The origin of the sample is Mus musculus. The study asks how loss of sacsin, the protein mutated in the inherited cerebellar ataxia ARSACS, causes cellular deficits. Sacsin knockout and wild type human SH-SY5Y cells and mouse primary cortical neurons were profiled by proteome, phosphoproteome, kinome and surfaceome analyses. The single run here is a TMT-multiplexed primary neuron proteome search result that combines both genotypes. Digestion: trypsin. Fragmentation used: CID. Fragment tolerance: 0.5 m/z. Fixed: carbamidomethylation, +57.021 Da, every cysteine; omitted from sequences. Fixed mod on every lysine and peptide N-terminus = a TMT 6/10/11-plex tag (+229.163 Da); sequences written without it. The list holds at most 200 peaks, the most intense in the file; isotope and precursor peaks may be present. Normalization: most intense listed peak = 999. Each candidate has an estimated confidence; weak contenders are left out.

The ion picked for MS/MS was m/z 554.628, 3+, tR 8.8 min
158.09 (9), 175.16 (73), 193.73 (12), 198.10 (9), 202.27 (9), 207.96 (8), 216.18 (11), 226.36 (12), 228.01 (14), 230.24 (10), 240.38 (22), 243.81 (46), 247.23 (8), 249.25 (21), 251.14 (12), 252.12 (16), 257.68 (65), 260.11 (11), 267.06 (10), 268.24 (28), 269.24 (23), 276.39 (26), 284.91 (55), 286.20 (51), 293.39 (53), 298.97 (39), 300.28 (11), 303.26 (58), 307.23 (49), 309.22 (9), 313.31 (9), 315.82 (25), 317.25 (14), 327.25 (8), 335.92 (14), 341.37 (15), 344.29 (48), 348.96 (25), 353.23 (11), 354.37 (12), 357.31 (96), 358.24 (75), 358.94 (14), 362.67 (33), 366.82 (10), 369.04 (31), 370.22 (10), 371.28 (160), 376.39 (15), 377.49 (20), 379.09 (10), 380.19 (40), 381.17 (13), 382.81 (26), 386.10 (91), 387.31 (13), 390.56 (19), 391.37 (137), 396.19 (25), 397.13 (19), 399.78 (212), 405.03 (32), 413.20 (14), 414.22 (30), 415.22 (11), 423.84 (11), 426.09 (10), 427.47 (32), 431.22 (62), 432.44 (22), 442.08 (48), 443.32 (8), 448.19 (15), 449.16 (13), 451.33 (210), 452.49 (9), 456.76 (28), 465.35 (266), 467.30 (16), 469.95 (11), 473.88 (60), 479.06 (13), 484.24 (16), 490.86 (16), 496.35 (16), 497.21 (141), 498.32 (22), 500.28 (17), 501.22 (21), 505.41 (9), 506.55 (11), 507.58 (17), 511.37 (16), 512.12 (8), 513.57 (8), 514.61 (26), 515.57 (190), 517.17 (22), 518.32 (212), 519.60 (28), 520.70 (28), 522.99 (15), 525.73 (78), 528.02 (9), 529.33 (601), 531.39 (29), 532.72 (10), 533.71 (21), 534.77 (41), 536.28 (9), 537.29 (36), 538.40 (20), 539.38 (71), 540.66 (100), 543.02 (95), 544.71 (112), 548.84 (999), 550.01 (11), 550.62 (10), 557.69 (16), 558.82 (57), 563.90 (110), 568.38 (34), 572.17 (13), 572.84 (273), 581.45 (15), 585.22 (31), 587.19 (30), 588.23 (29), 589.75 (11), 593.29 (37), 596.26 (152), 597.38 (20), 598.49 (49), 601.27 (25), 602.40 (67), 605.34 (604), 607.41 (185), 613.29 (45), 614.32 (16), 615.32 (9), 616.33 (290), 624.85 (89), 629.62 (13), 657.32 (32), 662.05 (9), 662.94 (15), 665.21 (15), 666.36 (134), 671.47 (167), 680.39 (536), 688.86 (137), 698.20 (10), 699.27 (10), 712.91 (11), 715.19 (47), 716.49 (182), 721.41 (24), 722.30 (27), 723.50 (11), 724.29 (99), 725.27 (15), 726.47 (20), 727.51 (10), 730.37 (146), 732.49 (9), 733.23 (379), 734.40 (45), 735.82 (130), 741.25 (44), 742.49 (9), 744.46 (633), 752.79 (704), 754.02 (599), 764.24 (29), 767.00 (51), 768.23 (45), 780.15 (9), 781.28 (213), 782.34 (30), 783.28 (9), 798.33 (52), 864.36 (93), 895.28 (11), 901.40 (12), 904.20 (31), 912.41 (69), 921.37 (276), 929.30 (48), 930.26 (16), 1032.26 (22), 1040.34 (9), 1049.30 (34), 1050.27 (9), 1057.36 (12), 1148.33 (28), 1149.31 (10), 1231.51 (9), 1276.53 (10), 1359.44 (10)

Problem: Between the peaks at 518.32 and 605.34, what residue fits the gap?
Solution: Delta = 87.02; match: serine (S) (residue mass 87.03).

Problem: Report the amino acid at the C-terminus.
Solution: Arginine (R).

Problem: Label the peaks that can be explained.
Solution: y1 +R = 175.16 | y3 +QQ = 431.22 | y4 +S = 518.32 | y5 +S = 605.34 | y6 +Q = 733.23 | y7 +M = 864.36 | y8 +G = 921.37 | b1 +R = 386.10 | b3 +QV = 613.29 | b4 2+ +Q = 371.28 | b5 +G = 798.33 | b5 2+ = 399.78 | b6 2+ +M = 465.35 | b7 2+ +Q = 529.33 | b8 2+ +S = 572.84 | b9 2+ +S = 616.33 | b10 2+ +Q = 680.39 | b11 2+ +Q = 744.46 | b2-NH3 = 497.21 | b3-NH3 = 596.26 | b4-NH3 = 724.29 | b8-H2O 2+ = 563.90 | b9-H2O 2+ = 607.41 | b10-H2O 2+ = 671.47 | b11-NH3 2+ or b11-H2O 2+ = 735.82 | precursor-H2O 3+ = 548.84 | b2-NH3 isotope = 498.32 | b3-NH3 isotope = 597.38 | b3 isotope = 614.32 | b4-NH3 isotope = 725.27 | y6 isotope = 734.40

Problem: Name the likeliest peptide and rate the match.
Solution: RQVQGMQSSQQR
Estimated confidence: confident, 99%